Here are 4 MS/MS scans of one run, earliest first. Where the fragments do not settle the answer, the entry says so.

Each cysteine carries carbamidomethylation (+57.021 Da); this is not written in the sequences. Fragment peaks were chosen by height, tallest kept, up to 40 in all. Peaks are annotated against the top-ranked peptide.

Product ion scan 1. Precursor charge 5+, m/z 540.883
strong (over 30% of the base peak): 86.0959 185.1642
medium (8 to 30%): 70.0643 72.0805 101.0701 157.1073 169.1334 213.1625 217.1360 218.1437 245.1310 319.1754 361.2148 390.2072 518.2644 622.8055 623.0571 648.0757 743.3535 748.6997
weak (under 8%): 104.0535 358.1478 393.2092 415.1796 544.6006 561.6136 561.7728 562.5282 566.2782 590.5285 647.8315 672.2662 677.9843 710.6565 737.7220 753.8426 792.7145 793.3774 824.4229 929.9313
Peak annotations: 319.18 [y3], 390.21 [y4], 518.26 [y5], 748.70 [y20³⁺], 157.11 [y1-H2O], 185.16 [a2], 217.14 [internal-LM-CO], 245.13 [internal-LM], 70.06 [P immonium], 72.08 [V immonium], 86.10 [L/I immonium], 101.07 [Q immonium], 104.05 [M immonium]
First choice: IVLMPVHTDADIDKIQLEIQAGSR + a potassium ion in place of a proton (+37.956 Da) (site open), probability 0.40

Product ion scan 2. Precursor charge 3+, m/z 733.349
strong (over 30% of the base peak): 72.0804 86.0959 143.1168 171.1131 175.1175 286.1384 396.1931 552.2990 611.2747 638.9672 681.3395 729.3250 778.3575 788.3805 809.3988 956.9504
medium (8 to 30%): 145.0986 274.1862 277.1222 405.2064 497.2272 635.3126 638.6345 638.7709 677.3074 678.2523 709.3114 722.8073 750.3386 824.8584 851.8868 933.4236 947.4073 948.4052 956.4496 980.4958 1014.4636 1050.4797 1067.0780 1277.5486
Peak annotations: no assignments
First choice: no peptide assigned

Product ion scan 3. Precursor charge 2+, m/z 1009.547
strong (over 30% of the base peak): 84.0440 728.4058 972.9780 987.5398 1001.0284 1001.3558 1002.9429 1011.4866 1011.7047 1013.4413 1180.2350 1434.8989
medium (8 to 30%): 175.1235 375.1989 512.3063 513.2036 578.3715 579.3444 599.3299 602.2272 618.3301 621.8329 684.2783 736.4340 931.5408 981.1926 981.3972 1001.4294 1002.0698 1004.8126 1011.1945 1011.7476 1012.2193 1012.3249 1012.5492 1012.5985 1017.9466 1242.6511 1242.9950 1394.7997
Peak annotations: no assignments
First choice: none found

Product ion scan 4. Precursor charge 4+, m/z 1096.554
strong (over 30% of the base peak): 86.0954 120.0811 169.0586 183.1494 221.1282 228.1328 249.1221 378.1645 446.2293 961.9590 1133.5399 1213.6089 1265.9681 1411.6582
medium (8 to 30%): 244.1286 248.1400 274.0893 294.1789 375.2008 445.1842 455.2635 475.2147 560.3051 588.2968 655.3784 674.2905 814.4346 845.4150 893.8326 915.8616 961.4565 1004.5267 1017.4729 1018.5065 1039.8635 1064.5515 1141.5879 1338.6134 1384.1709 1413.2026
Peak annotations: 961.46 [y16²⁺], 1411.66 [y24²⁺], 249.12 [b2], 378.16 [b3], 475.21 [b4], 588.30 [b5], 221.13 [a2], 560.31 [a5], 375.20 [internal-FIN], 445.18 [internal-NLGC], 455.26 [internal-PLPF], 86.10 [L/I immonium], 120.08 [F immonium], 961.96 [y16²⁺ iso1]
First choice: TFEPLPFLQFINLGCNLLTELSFGTFQAWHGMQFLHK isolated at M+1, probability 0.25 or TFEPLPFLQFINLGCNLLTELSFGTFQ[+0.9840]AWHGMQFLHK, probability 0.10 or TFEPLPFLQFINLGCNLLTELSFGTFQAWHGMQ[+0.9840]FLHK, probability 0.10

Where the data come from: Protease: trypsin. For these spectra the fragmentation method was CID.